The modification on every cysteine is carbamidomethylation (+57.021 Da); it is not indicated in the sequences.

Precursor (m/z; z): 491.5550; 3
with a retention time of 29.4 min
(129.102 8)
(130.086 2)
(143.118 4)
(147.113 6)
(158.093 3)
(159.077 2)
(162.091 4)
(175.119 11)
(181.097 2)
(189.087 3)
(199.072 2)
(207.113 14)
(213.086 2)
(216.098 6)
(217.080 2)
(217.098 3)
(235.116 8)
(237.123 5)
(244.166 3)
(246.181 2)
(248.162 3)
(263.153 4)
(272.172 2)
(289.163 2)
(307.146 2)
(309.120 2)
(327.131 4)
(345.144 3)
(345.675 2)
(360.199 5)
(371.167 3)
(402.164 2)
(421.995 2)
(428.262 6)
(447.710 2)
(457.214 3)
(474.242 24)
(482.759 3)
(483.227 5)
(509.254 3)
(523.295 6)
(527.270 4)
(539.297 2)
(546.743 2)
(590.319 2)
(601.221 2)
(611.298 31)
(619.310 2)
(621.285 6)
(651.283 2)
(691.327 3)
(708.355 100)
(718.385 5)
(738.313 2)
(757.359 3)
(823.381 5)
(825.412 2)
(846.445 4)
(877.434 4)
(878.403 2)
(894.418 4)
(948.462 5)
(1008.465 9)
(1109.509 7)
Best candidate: FSETNADPHNANR
Estimated confidence: 99%
Monoisotopic mass: 1471.6440 Da; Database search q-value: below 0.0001; Neutral mass: 1471.643 Da; Order taken from the database: F1-E3
Peak assignments:
- y1-NH3, 158.093
- y1, 175.119
- int SE-CO, 189.087
- int SE-H2O, 199.072
- a2, 207.113
- int DP, 213.086
- int TN, 216.098
- int SE, 217.080
- b2-H2O, 217.098
- y2, 289.163
- y3, 360.199
- int TNAD, 402.164
- y8²⁺, 447.710
- y4-NH3, 457.214
- y4, 474.242
- y10-NH3²⁺, 546.743
- y5, 611.298
- y6-NH3, 691.327
- y6, 708.355
- y7, 823.381
- y8, 894.418
- y9, 1008.465
- y10, 1109.509

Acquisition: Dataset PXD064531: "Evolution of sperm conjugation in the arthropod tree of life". Experimental condition: organism: Cuerna striata; material: spermatostyles (pooled from several males); extract: SDS-PAGE gel slice, in-gel tryptic digest; fraction: gel slice 2. Digestion protease: trypsin. The measurements were made on Orbitrap Fusion Lumos.